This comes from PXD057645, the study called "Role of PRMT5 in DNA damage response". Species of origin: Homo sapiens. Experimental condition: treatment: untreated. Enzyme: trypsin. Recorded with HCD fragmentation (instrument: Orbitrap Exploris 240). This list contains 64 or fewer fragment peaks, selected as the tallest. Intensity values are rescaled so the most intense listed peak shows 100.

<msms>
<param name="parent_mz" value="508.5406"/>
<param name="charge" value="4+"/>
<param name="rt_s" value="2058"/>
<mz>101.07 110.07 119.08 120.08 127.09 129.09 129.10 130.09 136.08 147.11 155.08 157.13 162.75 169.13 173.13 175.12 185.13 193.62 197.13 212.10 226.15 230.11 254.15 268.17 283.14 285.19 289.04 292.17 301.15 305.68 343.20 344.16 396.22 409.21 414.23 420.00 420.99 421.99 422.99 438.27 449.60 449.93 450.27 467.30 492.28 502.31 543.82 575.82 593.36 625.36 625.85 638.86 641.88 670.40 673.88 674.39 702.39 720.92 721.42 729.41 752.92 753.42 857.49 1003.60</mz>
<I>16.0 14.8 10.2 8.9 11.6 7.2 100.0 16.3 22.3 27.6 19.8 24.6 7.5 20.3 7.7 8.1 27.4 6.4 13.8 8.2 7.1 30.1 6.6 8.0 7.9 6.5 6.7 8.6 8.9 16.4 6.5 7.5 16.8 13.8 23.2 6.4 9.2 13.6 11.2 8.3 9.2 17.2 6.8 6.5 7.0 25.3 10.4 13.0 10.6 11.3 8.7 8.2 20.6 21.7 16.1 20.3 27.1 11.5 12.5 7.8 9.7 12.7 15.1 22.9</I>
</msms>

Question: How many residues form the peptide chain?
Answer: Number of residues: 18.

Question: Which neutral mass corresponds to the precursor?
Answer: Taking the proton mass 1.00728 off the m/z and then multiplying by 4 gives 2030.133 Da.

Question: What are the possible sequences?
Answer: LATQLTGPVM[Oxidation]PVRNVYKK
Confidence in the match: confident

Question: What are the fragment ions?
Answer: 147.11: y1 +K, 438.27: y3 +YK, 1003.60: y8, 502.31: y8^2+, 575.82: y9^2+ +M[Oxidation], 625.36: y10^2+ +V, 673.88: y11^2+ +P, 449.60: y11^3+, 702.39: y12^2+ +G, 752.92: y13^2+ +T, 185.13: b2 +LA, 414.23: b4 +TQ, 129.10: y1-18, 130.09: y1-17, 543.82: y9-64^2+, 593.36: y10-64^2+, 641.88: y11-64^2+, 670.40: y12-64^2+, 720.92: y13-64^2+, 268.17: b3-18, 396.22: b4-18, 157.13: a2, 254.15: internal GPV, 283.14: internal ATQ-18, 301.15: internal ATQ, 343.20: internal TQL, 344.16: internal PVM[Oxidation], 729.41: internal PVRNVY, 101.07: imm(Q), 136.08: imm(Y), 721.42: y13-64^2+ isotope, 753.42: y13^2+ isotope

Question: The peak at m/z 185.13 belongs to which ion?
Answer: At m/z 185.13 the ion is b2, which denotes the first 2 residues (LA), charge 1+.

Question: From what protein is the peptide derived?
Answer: Large ribosomal subunit protein eL13 (RPL13, P26373), residues 146 to 163.